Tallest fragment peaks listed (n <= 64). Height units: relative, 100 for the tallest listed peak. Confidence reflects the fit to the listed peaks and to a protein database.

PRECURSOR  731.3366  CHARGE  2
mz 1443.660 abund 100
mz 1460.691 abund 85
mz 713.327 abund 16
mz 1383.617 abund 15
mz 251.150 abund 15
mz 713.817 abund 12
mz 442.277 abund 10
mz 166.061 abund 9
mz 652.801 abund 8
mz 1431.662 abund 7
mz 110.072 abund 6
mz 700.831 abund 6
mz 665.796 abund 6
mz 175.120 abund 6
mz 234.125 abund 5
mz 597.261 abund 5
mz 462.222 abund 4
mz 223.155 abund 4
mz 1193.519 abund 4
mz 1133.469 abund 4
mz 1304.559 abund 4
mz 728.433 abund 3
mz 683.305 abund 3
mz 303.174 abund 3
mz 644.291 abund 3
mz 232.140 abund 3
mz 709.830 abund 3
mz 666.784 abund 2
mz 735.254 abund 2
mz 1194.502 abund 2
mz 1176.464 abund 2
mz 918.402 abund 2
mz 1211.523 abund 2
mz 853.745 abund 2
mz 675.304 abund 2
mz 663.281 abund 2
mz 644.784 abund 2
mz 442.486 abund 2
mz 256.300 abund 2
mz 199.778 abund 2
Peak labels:
| m/z | ion |
|---|---|
| 175.120 | y1 +R |
| 232.140 | y2 +G |
| 442.277 | y4 +PI |
| 1211.523 | y10 |
| 251.150 | b2 +IH |
| 735.254 | b6 |
| 1193.519 | y10-H2O |
| 1194.502 | y10-NH3 |
| 597.261 | y10-H2O(2+) |
| 665.796 | y11-H2O(2+) |
| 223.155 | a2 |
| 110.072 | H immonium |
Proposed sequence: IHSEEDERPIGR with an aluminium ion in place of three protons (+23.958 Da) (unlocalised) - low, 40%

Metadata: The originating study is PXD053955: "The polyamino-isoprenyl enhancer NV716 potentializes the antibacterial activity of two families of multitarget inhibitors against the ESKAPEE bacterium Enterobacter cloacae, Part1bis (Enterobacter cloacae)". The sample was sourced from Enterobacter cloacae. enzyme=trypsin. Instrument used: Q Exactive Plus. Where isotope peaks gave a fragment's charge, it was converted to its singly charged m/z.